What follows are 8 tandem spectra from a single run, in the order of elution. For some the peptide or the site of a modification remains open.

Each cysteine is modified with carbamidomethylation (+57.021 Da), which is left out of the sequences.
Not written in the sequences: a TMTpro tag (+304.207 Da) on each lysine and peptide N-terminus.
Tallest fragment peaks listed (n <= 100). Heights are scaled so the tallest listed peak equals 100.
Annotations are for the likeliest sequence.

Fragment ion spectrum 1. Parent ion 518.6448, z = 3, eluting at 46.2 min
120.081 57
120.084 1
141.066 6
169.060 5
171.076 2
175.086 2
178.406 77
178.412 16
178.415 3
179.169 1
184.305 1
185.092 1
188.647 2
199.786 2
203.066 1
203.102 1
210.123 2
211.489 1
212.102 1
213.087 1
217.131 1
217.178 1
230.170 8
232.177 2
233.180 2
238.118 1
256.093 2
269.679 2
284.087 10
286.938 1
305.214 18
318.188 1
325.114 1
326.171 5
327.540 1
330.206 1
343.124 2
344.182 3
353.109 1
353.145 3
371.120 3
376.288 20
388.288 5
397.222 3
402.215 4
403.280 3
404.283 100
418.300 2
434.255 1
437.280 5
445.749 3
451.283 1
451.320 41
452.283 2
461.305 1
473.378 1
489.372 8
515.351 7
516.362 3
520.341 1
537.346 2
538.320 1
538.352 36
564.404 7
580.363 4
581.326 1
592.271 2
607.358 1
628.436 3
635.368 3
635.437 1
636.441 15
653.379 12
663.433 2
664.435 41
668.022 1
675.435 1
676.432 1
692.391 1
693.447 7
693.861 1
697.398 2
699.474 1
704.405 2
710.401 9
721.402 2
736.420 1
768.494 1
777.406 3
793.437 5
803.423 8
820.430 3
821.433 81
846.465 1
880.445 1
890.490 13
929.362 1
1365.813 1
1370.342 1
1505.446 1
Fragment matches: none
Likeliest peptide: unidentified

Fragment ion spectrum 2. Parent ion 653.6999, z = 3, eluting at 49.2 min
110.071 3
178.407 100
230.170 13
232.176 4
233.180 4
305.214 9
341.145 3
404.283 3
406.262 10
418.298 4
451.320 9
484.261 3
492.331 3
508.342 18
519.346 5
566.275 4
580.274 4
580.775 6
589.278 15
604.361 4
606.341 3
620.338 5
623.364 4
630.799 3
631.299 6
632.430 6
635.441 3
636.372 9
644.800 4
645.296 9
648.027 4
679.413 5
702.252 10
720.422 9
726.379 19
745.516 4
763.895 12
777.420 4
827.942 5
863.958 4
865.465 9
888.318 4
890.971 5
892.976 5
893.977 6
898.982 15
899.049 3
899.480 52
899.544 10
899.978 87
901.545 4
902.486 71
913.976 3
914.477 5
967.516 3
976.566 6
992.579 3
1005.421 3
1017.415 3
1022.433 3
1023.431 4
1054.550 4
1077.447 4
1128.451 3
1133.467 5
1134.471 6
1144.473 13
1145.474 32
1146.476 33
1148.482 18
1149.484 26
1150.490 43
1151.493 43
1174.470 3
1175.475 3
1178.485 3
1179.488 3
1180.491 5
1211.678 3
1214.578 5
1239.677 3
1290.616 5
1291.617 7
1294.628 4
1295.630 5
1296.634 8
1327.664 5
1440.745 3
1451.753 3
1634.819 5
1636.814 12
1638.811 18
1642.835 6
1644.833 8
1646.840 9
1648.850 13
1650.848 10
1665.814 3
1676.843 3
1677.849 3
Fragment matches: none
Likeliest peptide: no confident match

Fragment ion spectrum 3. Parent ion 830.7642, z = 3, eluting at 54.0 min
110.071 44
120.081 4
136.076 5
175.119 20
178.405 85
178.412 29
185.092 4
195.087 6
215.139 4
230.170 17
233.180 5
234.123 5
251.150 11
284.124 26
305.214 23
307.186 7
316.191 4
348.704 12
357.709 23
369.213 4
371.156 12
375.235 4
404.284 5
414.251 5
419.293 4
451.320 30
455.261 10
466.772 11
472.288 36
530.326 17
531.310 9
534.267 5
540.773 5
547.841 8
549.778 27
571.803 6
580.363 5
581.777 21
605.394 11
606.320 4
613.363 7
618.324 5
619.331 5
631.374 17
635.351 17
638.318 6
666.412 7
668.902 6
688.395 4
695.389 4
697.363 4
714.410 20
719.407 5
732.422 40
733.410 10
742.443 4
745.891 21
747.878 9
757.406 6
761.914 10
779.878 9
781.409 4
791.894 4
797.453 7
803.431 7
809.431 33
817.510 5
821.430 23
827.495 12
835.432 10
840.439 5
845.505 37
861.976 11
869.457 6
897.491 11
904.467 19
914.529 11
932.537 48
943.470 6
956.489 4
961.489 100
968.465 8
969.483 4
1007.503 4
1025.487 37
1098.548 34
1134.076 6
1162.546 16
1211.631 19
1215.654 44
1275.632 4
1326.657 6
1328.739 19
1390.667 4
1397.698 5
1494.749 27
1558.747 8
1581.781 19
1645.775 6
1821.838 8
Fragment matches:
imm(H): 110.071
imm(Y): 136.076
y1: 175.119
internal SP: 185.092
internal HG: 195.087
internal TI: 215.139
internal LH: 251.150
internal PAD: 284.124
cleaved tag: 305.214
internal ISPA: 369.213
internal SPAD: 371.156
y3: 375.235
y4-NH3: 455.261
y4: 472.288
b2: 530.326
internal PADLH: 534.267
y9-CH4SO 2+: 549.778
y9 2+: 581.777
y10-CH4SO 2+: 606.320
b3-H2O: 613.363
y5-NH3: 618.324
b3: 631.374
y5: 635.351
y10 2+: 638.318
b4-H2O: 714.410
b4: 732.422
b11 2+: 733.410
y13-CH4SO 2+: 747.878
b12 2+: 761.914
y13 2+: 779.878
parent-CH4SO 3+: 809.431
a5: 817.510
y6: 821.430
b5-H2O: 827.495
b13 2+: 835.432
b5: 845.505
y7-CH4SO: 904.467
b6-H2O: 914.529
b6: 932.537
y8-CH4SO: 961.489
y7: 968.465
y8: 1025.487
y9-CH4SO: 1098.548
y9: 1162.546
y10-CH4SO: 1211.631
b9: 1215.654
y10: 1275.632
y11-CH4SO: 1326.657
b10: 1328.739
y11: 1390.667
y12-CH4SO: 1397.698
y13-CH4SO: 1494.749
y13: 1558.747
y14-CH4SO: 1581.781
y14: 1645.775
Likeliest peptide: PQTTISPADLHGM(+15.99)WYPTVR
Chance of being right: 0.99
Elemental formula: C106[13C]7H173N27[15N]2O32S

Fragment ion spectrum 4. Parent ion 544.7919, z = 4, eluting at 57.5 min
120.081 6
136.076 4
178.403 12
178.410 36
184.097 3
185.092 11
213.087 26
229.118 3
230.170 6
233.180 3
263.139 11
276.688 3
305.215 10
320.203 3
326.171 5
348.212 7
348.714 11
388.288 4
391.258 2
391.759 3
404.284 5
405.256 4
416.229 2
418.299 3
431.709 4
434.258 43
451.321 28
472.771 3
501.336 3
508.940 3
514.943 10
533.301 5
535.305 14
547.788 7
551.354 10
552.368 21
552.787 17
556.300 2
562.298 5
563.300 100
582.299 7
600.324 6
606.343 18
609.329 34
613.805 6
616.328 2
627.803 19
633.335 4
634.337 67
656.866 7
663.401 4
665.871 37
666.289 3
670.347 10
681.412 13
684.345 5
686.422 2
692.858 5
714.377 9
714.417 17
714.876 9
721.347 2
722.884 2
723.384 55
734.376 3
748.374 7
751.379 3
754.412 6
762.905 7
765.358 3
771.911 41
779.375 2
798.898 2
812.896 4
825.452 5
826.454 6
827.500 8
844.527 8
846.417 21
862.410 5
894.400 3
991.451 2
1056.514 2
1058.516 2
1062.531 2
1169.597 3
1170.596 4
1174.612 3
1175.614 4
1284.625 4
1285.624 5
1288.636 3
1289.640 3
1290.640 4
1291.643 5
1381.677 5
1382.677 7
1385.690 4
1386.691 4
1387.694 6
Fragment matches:
internal PD-CO: 185.092
internal PD: 213.087
internal DI: 229.118
y2 2+: 276.688
cleaved tag: 305.215
internal PDI: 326.171
y4 2+: 416.229
b1: 434.258
y1: 451.321
y5 2+: 472.771
a2: 535.305
y2: 552.368
y6 2+: 552.787
b2: 563.300
y7-H2O 2+: 600.324
a3: 606.343
y7 2+: 609.329
b3-H2O: 616.328
b3: 634.337
y8-H2O 2+: 656.866
y8 2+: 665.871
y9-H2O 2+: 714.377
y9-NH3 2+: 714.876
y9 2+: 723.384
y10-H2O 2+: 762.905
y10 2+: 771.911
b5: 846.417
Likeliest peptide: EEAPDILCLQETK + a sodium ion in place of a proton (+21.982 Da) (site open)
Chance of being right: 0.90

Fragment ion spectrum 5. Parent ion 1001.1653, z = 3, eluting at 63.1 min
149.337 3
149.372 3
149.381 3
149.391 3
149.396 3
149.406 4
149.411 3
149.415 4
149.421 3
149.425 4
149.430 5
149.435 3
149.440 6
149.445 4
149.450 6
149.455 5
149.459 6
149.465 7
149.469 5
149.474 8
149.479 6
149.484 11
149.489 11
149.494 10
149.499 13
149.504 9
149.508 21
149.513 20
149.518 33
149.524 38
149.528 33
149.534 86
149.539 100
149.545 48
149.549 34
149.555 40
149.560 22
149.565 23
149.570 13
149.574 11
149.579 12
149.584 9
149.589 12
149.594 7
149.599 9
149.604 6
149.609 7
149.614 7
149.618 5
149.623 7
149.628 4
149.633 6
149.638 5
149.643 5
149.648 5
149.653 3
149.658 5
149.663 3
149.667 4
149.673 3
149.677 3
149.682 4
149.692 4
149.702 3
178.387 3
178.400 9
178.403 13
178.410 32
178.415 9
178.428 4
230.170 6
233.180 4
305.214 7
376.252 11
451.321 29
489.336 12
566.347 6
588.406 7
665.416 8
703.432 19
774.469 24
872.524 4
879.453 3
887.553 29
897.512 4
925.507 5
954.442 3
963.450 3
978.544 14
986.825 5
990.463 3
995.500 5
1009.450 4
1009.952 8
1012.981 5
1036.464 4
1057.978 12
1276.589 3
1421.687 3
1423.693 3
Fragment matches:
cleaved tag: 305.214
b1: 376.252
y1: 451.321
b2: 489.336
y2: 566.347
b3: 588.406
y3: 665.416
b4: 703.432
b5: 774.469
b6: 887.553
y6: 978.544
parent-NH3 3+: 995.500
y15 2+: 1009.450
y15 2+ isotope: 1009.952
y16 2+: 1057.978
Likeliest peptide: AIVDALPPPCESACTVPTDVDK plus a calcium ion in place of two protons (+37.947 Da), site not determined
Chance of being right: 0.90

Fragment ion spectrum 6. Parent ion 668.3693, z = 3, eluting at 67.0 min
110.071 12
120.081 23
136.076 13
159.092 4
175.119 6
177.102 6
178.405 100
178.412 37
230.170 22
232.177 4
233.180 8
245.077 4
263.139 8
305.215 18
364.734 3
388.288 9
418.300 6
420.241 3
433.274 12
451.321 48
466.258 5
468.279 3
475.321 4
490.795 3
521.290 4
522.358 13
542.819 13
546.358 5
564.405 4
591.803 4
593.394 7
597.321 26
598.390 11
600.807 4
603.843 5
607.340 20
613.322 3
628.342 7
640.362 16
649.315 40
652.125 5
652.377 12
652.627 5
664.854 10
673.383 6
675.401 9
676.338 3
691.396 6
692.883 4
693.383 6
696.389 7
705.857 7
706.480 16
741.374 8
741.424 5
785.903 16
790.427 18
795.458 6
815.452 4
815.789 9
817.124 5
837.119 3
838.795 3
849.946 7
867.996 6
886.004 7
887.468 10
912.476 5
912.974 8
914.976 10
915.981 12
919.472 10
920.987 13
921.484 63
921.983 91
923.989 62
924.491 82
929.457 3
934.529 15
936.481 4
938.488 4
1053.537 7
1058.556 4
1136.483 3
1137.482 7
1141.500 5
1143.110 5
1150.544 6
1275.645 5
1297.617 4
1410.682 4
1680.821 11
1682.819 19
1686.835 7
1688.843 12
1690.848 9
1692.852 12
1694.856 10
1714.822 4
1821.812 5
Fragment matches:
cleaved tag: 305.215
b1: 433.274
y1: 451.321
y2: 522.358
y7 2+: 542.819
b2: 546.358
y3: 593.394
y8 2+: 607.340
y9 2+: 664.854
b3: 675.401
y4: 706.480
b4: 790.427
b5: 919.472
b8: 1297.617
Likeliest peptide: QLEDELQDLAAK and a sodium ion in place of a proton (+21.982 Da), position not fixed by the fragments
Chance of being right: 0.90

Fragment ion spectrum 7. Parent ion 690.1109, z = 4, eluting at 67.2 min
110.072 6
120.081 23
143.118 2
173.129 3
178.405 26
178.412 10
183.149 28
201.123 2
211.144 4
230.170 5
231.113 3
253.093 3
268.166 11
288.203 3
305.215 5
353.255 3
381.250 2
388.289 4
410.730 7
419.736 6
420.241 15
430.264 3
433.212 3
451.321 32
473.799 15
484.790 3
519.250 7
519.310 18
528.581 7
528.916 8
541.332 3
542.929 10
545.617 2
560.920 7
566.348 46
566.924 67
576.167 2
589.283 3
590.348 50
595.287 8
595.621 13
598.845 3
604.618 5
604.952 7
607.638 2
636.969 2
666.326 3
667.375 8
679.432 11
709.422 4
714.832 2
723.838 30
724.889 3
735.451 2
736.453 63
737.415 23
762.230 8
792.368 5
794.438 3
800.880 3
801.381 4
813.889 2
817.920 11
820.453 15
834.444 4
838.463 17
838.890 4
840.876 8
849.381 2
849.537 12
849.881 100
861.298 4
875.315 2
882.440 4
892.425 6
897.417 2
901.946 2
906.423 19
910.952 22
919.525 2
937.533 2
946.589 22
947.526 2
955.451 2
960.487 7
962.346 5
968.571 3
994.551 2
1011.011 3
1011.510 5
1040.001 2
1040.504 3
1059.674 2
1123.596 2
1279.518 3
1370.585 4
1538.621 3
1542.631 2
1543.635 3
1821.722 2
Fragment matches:
imm(H): 110.072
imm(F): 120.081
internal TV-CO: 173.129
internal IP-CO: 183.149
internal TV: 201.123
internal IP: 211.144
internal DH: 253.093
internal PIG: 268.166
cleaved tag: 305.215
internal IPIG: 381.250
b1: 420.241
y1: 451.321
y6 2+: 473.799
b2: 519.310
y12 3+: 545.617
y2: 566.348
b3: 590.348
y8 2+: 598.845
y14 3+: 607.638
y9 2+: 667.375
y3: 679.432
a4: 709.422
y10 2+: 724.889
y4: 736.453
b4: 737.415
y12 2+: 817.920
b5-H2O: 820.453
b5: 838.463
b13-H2O 2+: 840.876
y5: 849.537
b13 2+: 849.881
y13 2+: 882.440
b14-H2O 2+: 897.417
y14-H2O 2+: 901.946
b14 2+: 906.423
y14 2+: 910.952
b6-H2O: 919.525
b6: 937.533
y6: 946.589
y15 2+: 960.487
b7: 994.551
y16 2+: 1011.011
y16 2+ isotope: 1011.510
b17 2+: 1040.001
b17 2+ isotope: 1040.504
y7: 1059.674
b8: 1123.596
Likeliest peptide: DVAFTVGEGEDHDIPIGIDK + a sodium ion in place of a proton (+21.982 Da) (site open)
Chance of being right: 0.90

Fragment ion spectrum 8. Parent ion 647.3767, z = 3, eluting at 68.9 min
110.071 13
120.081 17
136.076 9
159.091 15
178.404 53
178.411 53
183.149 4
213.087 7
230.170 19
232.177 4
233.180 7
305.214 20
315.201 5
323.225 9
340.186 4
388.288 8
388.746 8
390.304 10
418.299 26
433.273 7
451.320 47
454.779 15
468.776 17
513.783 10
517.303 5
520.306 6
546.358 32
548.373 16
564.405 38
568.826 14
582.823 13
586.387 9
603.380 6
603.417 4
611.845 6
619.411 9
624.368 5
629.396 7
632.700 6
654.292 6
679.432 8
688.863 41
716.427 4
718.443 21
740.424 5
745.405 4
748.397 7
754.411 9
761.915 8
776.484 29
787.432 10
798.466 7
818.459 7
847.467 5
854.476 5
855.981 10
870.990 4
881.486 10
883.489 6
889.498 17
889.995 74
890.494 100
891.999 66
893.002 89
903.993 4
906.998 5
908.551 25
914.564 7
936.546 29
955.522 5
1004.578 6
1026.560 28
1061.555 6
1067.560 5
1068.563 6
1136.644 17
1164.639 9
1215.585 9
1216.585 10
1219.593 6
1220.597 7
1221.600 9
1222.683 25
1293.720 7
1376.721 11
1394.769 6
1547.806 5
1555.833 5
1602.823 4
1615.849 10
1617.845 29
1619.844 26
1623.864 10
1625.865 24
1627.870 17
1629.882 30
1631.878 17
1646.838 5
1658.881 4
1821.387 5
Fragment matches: none
Likeliest peptide: no peptide assigned

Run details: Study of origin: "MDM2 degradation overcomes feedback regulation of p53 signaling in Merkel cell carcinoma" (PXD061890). This one is from Homo sapiens. The study tests whether degrading MDM2 (KTX-049, KT-253) activates p53 more potently than inhibiting it (DS-3032) in Merkel cell carcinoma. In this dataset, virus-positive MCC cell lines MKL-1 and WaGa were treated in triplicate with DMSO, KTX-049 or DS-3032 for 1 or 24 h. Their proteomes were profiled by TMT multiplexing, with each run being one fraction of a cell-line plex. Proteins were digested with trypsin. Peptides were fragmented with HCD and the spectra were recorded on Orbitrap Fusion Lumos.